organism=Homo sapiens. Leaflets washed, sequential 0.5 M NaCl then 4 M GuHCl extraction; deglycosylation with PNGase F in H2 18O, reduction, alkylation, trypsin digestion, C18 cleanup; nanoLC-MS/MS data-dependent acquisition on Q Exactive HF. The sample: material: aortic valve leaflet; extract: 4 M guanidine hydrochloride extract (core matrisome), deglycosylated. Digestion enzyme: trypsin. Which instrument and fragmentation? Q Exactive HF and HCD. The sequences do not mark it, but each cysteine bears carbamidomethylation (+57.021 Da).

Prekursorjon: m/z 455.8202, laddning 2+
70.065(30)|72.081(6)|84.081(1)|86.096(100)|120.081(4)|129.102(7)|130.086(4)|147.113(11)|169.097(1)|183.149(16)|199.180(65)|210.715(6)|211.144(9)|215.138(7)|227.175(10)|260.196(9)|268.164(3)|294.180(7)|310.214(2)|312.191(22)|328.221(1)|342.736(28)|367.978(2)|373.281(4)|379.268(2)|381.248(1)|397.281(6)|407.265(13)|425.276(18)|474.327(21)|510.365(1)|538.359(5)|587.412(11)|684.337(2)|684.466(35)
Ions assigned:
147.113: y1
260.196: y2
373.281: y3
474.327: y4
587.412: y5
684.466: y6
342.736: y6 2+
227.175: b2
538.359: b5
129.102: y1-H2O
130.086: y1-NH3
199.180: a2
510.365: a5
183.149: int IP-CO
211.144: int IP
215.138: int IT
294.180: int PIT-H2O
310.214: int ITI-H2O
312.191: int PIT
328.221: int ITI
425.276: int IPIT
70.065: P immonium
84.081: K-NH3 immonium
86.096: L/I immonium
Top hit: LIPITIIK
Estimated confidence: 0.99
Other possibilities: none close
Modified residues: none
Formula: C45H83N9O10
Error: -0.5 ppm
Matched intensity: 90%
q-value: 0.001
Protein: Target of Nesh-SH3 (ABI3BP, Q7Z7G0)
Position in protein: 240-247
Protein's organism: Homo sapiens
Order not fixed by the main ion series: none